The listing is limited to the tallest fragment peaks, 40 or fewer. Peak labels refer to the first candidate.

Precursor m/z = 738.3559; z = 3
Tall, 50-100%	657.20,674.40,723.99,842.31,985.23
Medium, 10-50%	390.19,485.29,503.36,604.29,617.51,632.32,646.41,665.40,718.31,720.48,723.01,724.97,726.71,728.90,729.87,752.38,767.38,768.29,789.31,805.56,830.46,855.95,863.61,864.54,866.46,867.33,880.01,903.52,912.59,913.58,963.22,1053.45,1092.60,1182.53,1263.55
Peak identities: 390.19 = y(3) +TNR, 503.36 = y(4) +L, 604.29 = y(5) +T, 767.38 = y(6) +Y, 866.46 = y(7) +V, 674.40 = b(11)(2+), 723.99 = b(12)(2+) +V, 805.56 = b(13)(2+) +Y, 855.95 = b(14)(2+) +T, 912.59 = b(15)(2+) +L, 963.22 = b(16)(2+) +T, 485.29 = y(4)-H2O, 665.40 = b(11)-H2O(2+), 903.52 = b(15)-H2O(2+), 768.29 = y(6)+i
Top candidate: KQDEDWLM(ox)GDIVYTLTNR (prob. 90%)
Share of listed intensity explained: 37%; Bonds covered: 6 of 17; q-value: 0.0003; From protein: 1,4-alpha-glucan branching enzyme (KP509_17G017100, A0A8T2SVY4); Residues: 580-597; Neutral mass: 2212.046 Da

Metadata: Sample organism: Ceratopteris richardii. Frozen fronds powdered, extracted in Tris/NaCl/NP40 buffer, fractionated by SEC (BioSep SEC-s4000), SP3 bead digestion with trypsin, C18 desalting, Orbitrap Fusion data-dependent CID, 75 min gradient. Proteolytic enzyme: trypsin. Acquisition instrument: Orbitrap Fusion. Fragment m/z values are accurate only to about 0.5.